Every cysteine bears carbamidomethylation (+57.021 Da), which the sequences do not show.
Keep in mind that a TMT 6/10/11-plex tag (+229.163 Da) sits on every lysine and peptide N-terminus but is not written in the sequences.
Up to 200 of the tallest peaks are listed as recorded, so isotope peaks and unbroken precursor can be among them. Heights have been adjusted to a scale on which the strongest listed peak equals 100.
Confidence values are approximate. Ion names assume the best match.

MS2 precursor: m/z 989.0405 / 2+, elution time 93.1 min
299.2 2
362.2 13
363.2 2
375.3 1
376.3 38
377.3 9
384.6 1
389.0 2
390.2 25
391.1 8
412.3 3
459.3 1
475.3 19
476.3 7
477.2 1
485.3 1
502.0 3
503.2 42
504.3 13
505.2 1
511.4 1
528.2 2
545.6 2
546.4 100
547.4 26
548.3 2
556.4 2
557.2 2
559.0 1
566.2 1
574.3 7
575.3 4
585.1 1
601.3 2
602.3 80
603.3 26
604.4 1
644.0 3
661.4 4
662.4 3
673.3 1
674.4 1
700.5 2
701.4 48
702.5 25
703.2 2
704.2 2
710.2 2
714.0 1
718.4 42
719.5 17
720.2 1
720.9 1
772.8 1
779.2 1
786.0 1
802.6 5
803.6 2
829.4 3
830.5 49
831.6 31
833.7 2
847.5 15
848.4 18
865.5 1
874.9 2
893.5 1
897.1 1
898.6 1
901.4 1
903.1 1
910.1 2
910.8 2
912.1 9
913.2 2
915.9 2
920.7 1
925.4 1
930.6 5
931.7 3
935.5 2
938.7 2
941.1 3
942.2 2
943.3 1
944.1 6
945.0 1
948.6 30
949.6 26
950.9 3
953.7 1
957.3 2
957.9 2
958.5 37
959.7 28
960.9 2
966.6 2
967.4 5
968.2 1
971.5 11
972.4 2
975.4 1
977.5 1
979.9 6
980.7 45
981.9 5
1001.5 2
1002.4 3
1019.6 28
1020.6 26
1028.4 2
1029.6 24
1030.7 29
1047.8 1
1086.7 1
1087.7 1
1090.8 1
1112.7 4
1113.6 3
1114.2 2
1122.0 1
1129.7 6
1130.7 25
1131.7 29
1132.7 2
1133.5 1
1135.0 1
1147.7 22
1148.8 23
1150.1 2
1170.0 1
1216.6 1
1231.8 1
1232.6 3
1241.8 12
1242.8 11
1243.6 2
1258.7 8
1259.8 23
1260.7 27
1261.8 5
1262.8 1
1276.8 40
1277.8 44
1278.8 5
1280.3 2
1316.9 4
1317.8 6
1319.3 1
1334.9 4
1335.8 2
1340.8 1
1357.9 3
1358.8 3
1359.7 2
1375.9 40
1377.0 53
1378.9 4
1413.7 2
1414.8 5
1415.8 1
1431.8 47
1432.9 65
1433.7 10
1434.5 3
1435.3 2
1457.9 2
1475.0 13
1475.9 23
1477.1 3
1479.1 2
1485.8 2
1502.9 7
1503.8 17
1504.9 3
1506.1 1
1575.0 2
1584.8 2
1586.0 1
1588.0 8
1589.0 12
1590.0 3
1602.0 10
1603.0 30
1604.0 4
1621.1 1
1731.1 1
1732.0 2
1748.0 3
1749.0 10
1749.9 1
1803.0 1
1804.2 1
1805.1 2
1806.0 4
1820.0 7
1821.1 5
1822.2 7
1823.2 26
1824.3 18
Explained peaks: 362.2 = a1; 376.3 = y1; 377.3 = y1+i; 390.2 = b1; 391.1 = b1+i; 475.3 = y2 or a2; 503.2 = b2; 504.3 = b2+i; 546.4 = y3; 547.4 = y3+i; 602.3 = b3; 603.3 = b3+i; 661.4 = y4; 701.4 = b4; 702.5 = b4+i; 718.4 = y5; 719.5 = y5+i; 802.6 = a5; 829.4 = y6-18; 830.5 = b5; 831.6 = b5+i; 847.5 = y6; 948.6 = y7; 958.5 = b6; 959.7 = b6+i; 1019.6 = y8; 1029.6 = b7; 1112.7 = b8-18; 1129.7 = y9-18; 1130.7 = b8; 1147.7 = y9; 1258.7 = y10-18; 1259.8 = b9; 1276.8 = y10; 1358.8 = y11-17; 1359.7 = y11-17+i; 1375.9 = y11; 1414.8 = b11-17; 1415.8 = b11-17+i; 1431.8 = b11; 1475.0 = y12; 1502.9 = b12; 1588.0 = y13; 1602.0 = b13
Peptide candidates:
#1 CLVVEQATEGDAVK, 99%
Calculated monoisotopic mass: 1976.0654 Da | Error: +0.5 ppm | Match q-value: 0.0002 | Protein: Narbonolide/10-deoxymethynolide synthase PikA1 (PAPYR_8948, A0ABQ8U9J5) | Order taken from the database: none

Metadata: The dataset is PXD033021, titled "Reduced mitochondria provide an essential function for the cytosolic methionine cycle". Species sampled: Paratrimastix pyriformis. Sample conditions: material: cells; tmt channels: differential centrifugation subcellular fractions (LOPIT). enzyme=trypsin. Acquired on Orbitrap Fusion with CID. Fragment masses are of low resolution, good to about 0.5 m/z.